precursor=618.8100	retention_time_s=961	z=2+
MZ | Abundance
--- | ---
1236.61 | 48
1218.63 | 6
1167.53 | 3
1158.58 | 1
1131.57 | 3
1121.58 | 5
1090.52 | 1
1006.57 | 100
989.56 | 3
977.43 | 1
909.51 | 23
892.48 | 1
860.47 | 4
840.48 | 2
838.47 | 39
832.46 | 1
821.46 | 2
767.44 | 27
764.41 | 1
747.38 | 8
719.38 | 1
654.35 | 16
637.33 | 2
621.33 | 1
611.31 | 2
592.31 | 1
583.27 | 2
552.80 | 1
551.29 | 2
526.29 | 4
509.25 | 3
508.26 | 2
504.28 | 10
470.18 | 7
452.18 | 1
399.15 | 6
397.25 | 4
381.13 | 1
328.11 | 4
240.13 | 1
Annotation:
y3 +HLK: 397.25
y4 +E: 526.29
y5 +Q: 654.35
y6 +L: 767.44
y7 +A: 838.47
y8 +A: 909.51
y9 +P: 1006.57
y10 +D: 1121.58
b3 +DDP: 328.11
b4 +A: 399.15
b5 +A: 470.18
b6 +L: 583.27
b9 +QEH: 977.43
b10 +L: 1090.52
y5-NH3: 637.33
y7-NH3: 821.46
y8-NH3: 892.48
b4-H2O: 381.13
b5-H2O: 452.18
parent: 1236.61
Putative IDs:
#1 DDPAALQEHLK	0.99
PTMs: none
Molecular formula: C53H85N15O19
Calculated mass: 1235.6146 Da
Error: -7.4 ppm
Intensity explained: 84%
Bond coverage: 10 of 10
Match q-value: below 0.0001
Protein match: STI1 domain-containing protein (PDIGIT_LOCUS7499, A0A9W4UFL4)
Organism: Periconia digitata

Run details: The sample was taken from Periconia digitata. Sample conditions: strain: Y3 (CNCM I-4278); material: mycelium. The protease used was trypsin. The data come from timsTOF Pro.